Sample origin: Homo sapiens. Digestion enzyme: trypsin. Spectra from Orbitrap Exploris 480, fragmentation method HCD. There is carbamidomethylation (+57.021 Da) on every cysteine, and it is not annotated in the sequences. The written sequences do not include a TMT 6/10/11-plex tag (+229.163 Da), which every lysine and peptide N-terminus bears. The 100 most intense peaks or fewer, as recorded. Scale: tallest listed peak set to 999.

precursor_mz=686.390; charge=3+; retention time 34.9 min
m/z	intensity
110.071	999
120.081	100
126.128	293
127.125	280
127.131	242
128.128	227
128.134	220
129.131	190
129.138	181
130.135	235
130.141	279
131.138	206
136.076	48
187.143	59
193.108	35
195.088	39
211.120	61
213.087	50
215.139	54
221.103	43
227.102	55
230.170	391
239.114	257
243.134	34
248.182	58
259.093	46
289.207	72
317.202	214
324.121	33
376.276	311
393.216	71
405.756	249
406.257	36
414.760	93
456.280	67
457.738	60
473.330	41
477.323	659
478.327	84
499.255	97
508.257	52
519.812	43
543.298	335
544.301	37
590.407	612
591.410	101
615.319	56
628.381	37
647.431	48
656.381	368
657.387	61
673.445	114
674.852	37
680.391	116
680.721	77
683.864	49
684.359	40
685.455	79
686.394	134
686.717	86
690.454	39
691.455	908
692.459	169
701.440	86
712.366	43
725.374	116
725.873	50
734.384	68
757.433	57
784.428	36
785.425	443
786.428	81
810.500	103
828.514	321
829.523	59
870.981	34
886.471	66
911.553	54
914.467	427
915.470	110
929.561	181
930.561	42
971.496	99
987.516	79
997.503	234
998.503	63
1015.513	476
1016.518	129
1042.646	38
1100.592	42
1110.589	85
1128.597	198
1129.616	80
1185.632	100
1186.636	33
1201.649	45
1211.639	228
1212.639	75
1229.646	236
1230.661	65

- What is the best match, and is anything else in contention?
  #1 SPELEETLTHTITK [almost certain]

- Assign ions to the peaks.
  110.071 immonium H | 691.455 y4 | 477.323 y2 | 590.407 y3 | 1015.513 b7 | 785.425 b5 | 914.467 b6 | 230.170 intact tag | 656.381 b4 | 543.298 b3 | 828.514 y5 | 376.276 y1 | 126.128 reporter | 127.125 reporter | 130.141 reporter | 239.114 int. TH | 405.756 y5-H2O++ | 127.131 reporter | 1229.646 b9 | 130.135 reporter | 997.503 b7-H2O | 1211.639 b9-H2O | 128.128 reporter | 128.134 reporter | 317.202 b1 | 131.138 reporter | 1128.597 b8 | 129.131 reporter | 129.138 reporter | 929.561 y6 | 692.459 y4 13C | 686.394 prec+++ | 1016.518 b7 13C | 725.374 b11-H2O++ | 680.391 prec-H2O+++ | 673.445 y4-H2O | 915.470 b6 13C | 810.500 y5-H2O | 591.410 y3 13C | 414.760 y5++ | 1110.589 b8-H2O | 478.327 y2 13C | 786.428 b5 13C | 987.516 a7 | 680.721 prec-H2O+++ 13C | 1212.639 b9-H2O 13C | 289.207 a1 | 734.384 b11++ | 456.280 y6-H2O++ | 886.471 a6 | 998.503 b7-H2O 13C | 211.120 int. TH-CO | 657.387 b4 13C | 829.523 y5 13C | 187.143 int. TL-CO | 757.433 a5 | 227.102 int. PE | 215.139 int. TL | 911.553 y6-H2O | 725.873 b11-H2O++ 13C | 259.093 int. EE | 1201.649 a9 | 221.103 int. TH-H2O | 930.561 y6 13C | 1042.646 y7 | 544.301 b3 13C | 674.852 b10-H2O++ | 406.257 y5-H2O++ 13C | 870.981 y13++ | 243.134 int. EL

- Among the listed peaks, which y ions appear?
  y1, y2, y3, y4, y5, y6, y7 and y13.